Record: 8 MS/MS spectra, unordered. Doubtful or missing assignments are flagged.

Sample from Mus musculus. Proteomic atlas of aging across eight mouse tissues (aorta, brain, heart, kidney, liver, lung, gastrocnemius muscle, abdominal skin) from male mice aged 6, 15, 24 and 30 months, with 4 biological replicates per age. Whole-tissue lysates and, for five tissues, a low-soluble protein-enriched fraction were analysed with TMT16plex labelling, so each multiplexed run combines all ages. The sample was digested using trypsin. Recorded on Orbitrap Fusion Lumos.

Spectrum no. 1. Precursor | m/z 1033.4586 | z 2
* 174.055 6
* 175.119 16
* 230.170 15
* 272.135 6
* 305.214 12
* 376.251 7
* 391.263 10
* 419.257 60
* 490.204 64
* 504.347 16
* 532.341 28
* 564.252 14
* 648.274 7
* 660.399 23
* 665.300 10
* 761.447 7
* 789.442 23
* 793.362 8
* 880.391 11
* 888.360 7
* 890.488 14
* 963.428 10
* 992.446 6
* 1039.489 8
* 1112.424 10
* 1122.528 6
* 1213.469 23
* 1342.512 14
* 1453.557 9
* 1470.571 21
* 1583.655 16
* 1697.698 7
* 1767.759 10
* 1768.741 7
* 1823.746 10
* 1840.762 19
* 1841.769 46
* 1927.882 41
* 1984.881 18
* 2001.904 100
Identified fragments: y3-NH3 = 490.204, b1 = 419.257, b2 = 532.341, b3 = 660.399, y10-CH4SO = 1213.469, b4 = 789.442, y12-CH4SO = 1470.571, y1 = 175.119, y13-CH4SO = 1583.655, a2 = 504.347, y11-CH4SO = 1342.512, b5 = 890.488, y4 = 564.252, intact tag = 305.214, y7 = 880.391, y8-CH4SO = 963.428, a1 = 391.263, y9-CH4SO = 1112.424, y5 = 665.300, b6 = 1039.489, y6 = 793.362, a4 = 761.447, y5-NH3 = 648.274, y2-NH3 = 272.135, b7-CH4SO = 1122.528
Leading candidate: [+304.2071]-NIQETC[+45.9877]M[+15.9949]SQTGW[+31.9898]NR - 40%

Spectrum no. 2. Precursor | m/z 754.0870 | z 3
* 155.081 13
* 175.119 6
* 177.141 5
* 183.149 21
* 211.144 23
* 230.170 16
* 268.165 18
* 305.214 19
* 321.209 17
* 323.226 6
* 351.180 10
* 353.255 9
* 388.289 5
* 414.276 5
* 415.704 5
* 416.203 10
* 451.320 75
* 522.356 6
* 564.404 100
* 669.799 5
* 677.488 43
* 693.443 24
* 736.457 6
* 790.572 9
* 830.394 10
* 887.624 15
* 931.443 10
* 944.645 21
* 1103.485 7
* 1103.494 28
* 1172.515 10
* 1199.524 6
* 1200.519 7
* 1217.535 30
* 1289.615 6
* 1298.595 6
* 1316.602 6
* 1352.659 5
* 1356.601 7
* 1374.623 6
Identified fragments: y2 = 564.404, y1 = 451.320, y3 = 677.488, b8 = 1217.535, b7 = 1103.494, internal-PL = 211.144, y6 = 944.645, internal-PL-CO = 183.149, intact tag = 305.214, internal-GPL = 268.165, y5 = 887.624, internal-GP = 155.081, b5 = 931.443, b4 = 830.394, b3²⁺ = 351.180, y4 = 790.572, b10-NH3 = 1356.601, b8-NH3 = 1200.519, b9 = 1316.602, b8-H2O = 1199.524, y7²⁺ = 522.356, b9-H2O = 1298.595, b4²⁺ = 415.704
Leading candidate: [+304.2071]-H[+15.9949]NEETGDNVGPLIIK[+304.2071] - 70%

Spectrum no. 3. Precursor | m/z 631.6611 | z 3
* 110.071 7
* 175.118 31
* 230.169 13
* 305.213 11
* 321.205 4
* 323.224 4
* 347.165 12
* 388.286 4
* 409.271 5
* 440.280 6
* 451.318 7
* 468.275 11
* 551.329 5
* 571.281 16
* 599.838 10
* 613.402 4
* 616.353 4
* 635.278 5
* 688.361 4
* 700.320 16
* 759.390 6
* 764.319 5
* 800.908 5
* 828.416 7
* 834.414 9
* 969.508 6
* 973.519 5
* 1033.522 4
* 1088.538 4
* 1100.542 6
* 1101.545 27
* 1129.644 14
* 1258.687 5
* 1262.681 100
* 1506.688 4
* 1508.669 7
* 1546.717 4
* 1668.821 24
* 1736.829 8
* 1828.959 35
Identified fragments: y1 = 175.118, y5-CH4SO = 571.281, y6-CH4SO = 700.320, b4 = 1129.644, intact tag = 305.213, y5 = 635.278, y6 = 764.319, b5 = 1258.687
Leading candidate: [+304.2071]-SW[+3.9949]K[+304.2071]DEPTM[+15.9949]DR - 35% or [+304.2071]-SW[+3.9949]K[+304.2071]DEP[+15.9949]TMDR - 5%
Too few site-determining ions to place the modification firmly.

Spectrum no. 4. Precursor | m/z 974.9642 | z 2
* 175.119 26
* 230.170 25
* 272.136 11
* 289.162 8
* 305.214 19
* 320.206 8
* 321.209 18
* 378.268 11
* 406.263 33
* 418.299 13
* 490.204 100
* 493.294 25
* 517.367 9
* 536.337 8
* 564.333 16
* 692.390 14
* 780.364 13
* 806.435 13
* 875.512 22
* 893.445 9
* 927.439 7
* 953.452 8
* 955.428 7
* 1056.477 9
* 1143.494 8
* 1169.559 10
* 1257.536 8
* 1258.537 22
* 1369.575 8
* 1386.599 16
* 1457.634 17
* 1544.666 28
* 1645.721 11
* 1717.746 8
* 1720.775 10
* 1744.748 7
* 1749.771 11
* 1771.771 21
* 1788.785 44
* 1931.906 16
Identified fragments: y3-NH3 = 490.204, b1 = 406.263, y1 = 175.119, b2 = 493.294, intact tag = 305.214, b3 = 564.333, b4 = 692.390, y6 = 780.364, b5 = 806.435, y2-NH3 = 272.136, a1 = 378.268, b8 = 1169.559, b7 = 1056.477, y7 = 893.445, y2 = 289.162, y10 = 1257.536, y9 = 1143.494, a3 = 536.337, b6 = 955.428, a6 = 927.439
Leading candidate: [+304.2071]-TSAQNC[+45.9877]TLATTW[+31.9898]NR - 40%

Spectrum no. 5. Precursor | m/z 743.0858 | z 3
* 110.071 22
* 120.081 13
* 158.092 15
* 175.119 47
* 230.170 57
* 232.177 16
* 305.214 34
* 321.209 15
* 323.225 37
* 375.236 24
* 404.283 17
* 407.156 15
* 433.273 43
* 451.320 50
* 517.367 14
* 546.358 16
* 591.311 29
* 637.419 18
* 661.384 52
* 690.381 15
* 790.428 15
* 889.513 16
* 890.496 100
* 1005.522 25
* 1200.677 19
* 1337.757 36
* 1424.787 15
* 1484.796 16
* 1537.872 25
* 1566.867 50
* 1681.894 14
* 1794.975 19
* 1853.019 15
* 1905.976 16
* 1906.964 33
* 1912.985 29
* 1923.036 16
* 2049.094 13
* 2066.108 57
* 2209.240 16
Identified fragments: y8 = 890.496, b3 = 661.384, y11 = 1566.867, y1 = 175.119, b1 = 433.273, b6 = 1337.757, intact tag = 305.214, y5 = 591.311, y9 = 1005.522, b8 = 1537.872, y3 = 375.236, y13 = 1794.975, b2 = 546.358, y6 = 690.381, y1-NH3 = 158.092, b4 = 790.428, b11 = 1853.019, b7 = 1424.787, y12 = 1681.894
Leading candidate: [+304.2071]-QLDEK[+304.2071]DSLVSQ[+0.9840]LSR - 98%
Backbone bonds with an ion: 11 of 13
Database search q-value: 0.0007
Source protein: Myosin-1 (Myh1, Q5SX40)
Species: Mus musculus
Residues whose order the peaks leave open: S10-Q11, L12-S13

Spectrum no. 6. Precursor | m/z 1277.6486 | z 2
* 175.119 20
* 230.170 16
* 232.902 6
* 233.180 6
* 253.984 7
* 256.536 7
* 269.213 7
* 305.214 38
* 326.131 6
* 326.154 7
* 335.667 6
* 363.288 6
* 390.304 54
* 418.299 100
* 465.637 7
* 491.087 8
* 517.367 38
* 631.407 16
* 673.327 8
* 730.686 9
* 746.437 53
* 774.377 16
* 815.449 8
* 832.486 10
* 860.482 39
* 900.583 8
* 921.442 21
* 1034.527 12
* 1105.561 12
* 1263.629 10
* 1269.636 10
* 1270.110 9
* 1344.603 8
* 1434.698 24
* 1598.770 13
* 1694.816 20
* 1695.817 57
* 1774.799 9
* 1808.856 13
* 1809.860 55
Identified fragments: b1 = 418.299, a1 = 390.304, b4 = 746.437, b5 = 860.482, intact tag = 305.214, b2 = 517.367, y15 = 1434.698, y9 = 921.442, y1 = 175.119, y17 = 1694.816, y8 = 774.377, b3 = 631.407, y18 = 1808.856, y10 = 1034.527, y11 = 1105.561, a5 = 832.486, y13 = 1263.629, y7 = 673.327
Leading candidate: [+304.2071]-IVNDNPYGNGTAIFTTN[-17.0265]GATAR - 65%

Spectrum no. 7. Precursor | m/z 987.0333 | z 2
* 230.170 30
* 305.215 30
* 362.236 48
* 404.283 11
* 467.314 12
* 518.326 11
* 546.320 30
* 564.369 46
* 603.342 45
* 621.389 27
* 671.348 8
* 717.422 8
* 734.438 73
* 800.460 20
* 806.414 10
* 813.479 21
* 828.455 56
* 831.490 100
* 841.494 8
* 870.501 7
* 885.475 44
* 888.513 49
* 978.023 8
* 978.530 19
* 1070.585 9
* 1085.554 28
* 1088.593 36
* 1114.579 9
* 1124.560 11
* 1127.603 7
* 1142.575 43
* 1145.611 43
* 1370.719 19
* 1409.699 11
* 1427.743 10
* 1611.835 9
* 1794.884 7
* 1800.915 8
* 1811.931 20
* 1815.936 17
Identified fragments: y5 = 831.490, y4 = 734.438, b6 = 828.455, y6 = 888.513, b1 = 362.236, y2 = 564.369, b4 = 603.342, b7 = 885.475, y9 = 1145.611, b10 = 1142.575, y8 = 1088.593, b3 = 546.320, intact tag = 305.215, b9 = 1085.554, y3 = 621.389, a6 = 800.460, y11 = 1370.719, p-H2O²⁺ isotope = 978.530, b13 = 1409.699, a3 = 518.326, b10-H2O = 1124.560, y12 = 1427.743, y14²⁺ = 806.414, y14 = 1611.835, y8-H2O = 1070.585, a10 = 1114.579, p-H2O²⁺ = 978.023, y9-H2O = 1127.603
Leading candidate: [+304.2071]-GPSGPQGP[+15.9949]SGPP[+15.9949]GP[+15.9949]K[+304.2071] - 75%

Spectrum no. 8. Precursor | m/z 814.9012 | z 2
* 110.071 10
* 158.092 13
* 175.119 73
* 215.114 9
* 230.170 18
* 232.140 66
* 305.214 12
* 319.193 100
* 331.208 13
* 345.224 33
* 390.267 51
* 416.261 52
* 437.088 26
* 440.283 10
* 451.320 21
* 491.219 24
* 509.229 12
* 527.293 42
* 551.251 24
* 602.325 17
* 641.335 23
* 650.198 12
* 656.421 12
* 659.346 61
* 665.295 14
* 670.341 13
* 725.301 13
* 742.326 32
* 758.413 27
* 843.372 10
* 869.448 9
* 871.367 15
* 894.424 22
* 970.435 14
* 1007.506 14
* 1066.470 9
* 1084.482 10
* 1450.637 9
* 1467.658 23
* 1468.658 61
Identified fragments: y1 = 175.119, y2 = 232.140, y7 = 659.346, y4 = 416.261, y5-H2O = 527.293, y3 = 345.224, y8 = 758.413, y7-H2O = 641.335, y6 = 602.325, y1-NH3 = 158.092, intact tag = 305.214, b8 = 1084.482, y9-H2O = 869.448, y2-NH3 = 215.114, b8-H2O = 1066.470
Leading candidate: [+304.2071]-VNADEVGGEALGR + a calcium ion in place of two protons (+37.947 Da) (site open) - 90%